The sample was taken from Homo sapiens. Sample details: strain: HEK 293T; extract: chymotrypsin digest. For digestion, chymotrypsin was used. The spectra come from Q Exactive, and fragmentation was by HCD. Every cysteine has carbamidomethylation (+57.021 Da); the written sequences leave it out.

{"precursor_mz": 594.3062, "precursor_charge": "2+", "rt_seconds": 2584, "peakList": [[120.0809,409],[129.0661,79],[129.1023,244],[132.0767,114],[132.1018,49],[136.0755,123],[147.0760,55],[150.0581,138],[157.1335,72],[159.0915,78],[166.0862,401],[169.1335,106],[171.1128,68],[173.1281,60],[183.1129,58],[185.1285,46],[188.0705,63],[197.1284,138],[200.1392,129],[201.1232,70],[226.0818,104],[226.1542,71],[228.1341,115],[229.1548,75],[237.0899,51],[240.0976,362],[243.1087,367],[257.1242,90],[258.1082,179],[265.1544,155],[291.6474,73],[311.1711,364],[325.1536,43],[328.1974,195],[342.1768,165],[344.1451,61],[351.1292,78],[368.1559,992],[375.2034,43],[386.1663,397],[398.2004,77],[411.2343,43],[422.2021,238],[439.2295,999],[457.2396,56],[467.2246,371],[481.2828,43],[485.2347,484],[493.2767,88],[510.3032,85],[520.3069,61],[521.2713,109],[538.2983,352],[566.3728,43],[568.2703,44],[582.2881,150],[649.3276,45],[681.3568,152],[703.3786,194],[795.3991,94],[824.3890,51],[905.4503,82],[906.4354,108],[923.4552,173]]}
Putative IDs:
1. EQQVPVNQVF	confident
Molecular formula: C53H82N14O17
Calculated mass: 1186.5982 Da
Error: -0.3 ppm
Matched intensity: 72%
Taxon: Homo sapiens
Precursor neutral mass: 1186.598 Da
Interpreted peaks: 120.0809: imm(F), 166.0862: y1, 169.1335: internal VP-CO, 197.1284: internal VP, 200.1392: internal QV-CO, 228.1341: internal QV, 240.0976: b2-H2O, 243.1087: internal NQ, 257.1242: internal QQ, 258.1082: b2, 265.1544: y2, 311.1711: internal PVN, 342.1768: internal VNQ, 368.1559: b3-H2O, 375.2034: y3-H2O, 386.1663: b3, 439.2295: internal PVNQ, 457.2396: a4, 467.2246: b4-H2O, 485.2347: b4, 538.2983: internal PVNQV, 582.2881: b5, 681.3568: b6, 703.3786: y6, 795.3991: b7, 905.4503: b8-H2O, 906.4354: b8-NH3, 923.4552: b8